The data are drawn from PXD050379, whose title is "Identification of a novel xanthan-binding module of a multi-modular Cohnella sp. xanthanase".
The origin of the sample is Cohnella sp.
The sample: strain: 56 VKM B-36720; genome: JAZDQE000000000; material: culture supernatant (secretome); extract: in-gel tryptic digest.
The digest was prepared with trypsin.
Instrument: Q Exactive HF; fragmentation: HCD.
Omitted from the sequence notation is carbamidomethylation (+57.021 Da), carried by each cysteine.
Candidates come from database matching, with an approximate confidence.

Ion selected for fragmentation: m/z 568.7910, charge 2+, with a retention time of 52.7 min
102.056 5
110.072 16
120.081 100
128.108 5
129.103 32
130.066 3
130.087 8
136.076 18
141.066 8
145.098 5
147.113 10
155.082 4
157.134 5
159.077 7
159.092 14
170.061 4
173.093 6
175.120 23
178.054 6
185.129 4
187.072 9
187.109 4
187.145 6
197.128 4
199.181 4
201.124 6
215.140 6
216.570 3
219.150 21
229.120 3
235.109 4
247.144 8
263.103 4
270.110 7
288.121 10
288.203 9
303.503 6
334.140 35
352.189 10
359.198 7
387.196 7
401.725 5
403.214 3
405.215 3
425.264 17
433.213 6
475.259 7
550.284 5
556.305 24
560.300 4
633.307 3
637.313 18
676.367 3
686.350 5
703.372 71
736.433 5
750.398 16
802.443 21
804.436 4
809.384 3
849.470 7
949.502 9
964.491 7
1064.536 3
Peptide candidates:
- ATDVLSFPMR, probability 90%
PTMs: none | Chemical formula: C50H81N13O15S | Calculated monoisotopic mass: 1135.5696 Da | Backbone bonds with an ion: 7 of 9 | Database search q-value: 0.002 | Protein match: Endoribonuclease YbeY (ybeY, A0ABT6TLD0)
Identified fragments: 175.120 -> y1 +R | 403.214 -> y3 +PM | 550.284 -> y4 +F | 637.313 -> y5 +S | 750.398 -> y6 +L | 849.470 -> y7 +V | 964.491 -> y8 +D | 173.093 -> b2 +AT | 288.121 -> b3 +D | 155.082 -> b2-H2O | 270.110 -> b3-H2O | 145.098 -> a2 | 120.081 -> imm. F
Apparently also in the isolation window: ADFVFMHLR, 2+, precursor 568.29. Ions: 187.072 -> b2 | 288.203 -> y2 | 334.140 -> b3 | 425.264 -> y3 | 433.213 -> b4 | 556.305 -> y4 | 703.372 -> y5 | 802.443 -> y6 | 1064.536 -> y8